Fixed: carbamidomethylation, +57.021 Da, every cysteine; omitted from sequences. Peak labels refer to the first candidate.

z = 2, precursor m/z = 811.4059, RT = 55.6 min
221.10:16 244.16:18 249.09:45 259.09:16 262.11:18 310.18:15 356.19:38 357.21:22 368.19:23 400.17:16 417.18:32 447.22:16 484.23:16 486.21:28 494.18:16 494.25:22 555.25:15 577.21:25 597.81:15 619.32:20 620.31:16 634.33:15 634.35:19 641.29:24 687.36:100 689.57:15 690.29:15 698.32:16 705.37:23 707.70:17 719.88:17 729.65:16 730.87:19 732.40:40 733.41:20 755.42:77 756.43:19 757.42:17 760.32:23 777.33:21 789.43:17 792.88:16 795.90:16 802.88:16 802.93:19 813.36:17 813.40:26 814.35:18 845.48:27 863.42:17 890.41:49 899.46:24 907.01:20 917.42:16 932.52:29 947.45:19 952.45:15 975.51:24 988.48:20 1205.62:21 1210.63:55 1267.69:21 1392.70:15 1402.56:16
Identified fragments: 619.32 (y5); 732.40 (y6); 845.48 (y7); 932.52 (y8); 1205.62 (y10); 687.36 (y12^2); 249.09 (b2); 417.18 (b4); 577.21 (b5); 690.29 (b6); 777.33 (b7); 890.41 (b8); 221.10 (a2); 802.88 (prec-17^2)
Proposed peptides: {"(pyro)-QHPACLSLITEELK": "very strong"}
Mods: cyclisation to pyroglutamate on the N-terminus
Bonds covered: 7 of 13
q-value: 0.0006
Residues whose order the peaks leave open: Q1-H2, P3-A4, T10-K14

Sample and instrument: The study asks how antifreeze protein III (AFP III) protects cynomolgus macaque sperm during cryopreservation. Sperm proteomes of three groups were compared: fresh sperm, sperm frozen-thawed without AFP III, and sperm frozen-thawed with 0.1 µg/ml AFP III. Experimental condition: organism: Macaca fascicularis; material: sperm. Digestion enzyme: trypsin. Tandem mass spectra were obtained on timsTOF Pro.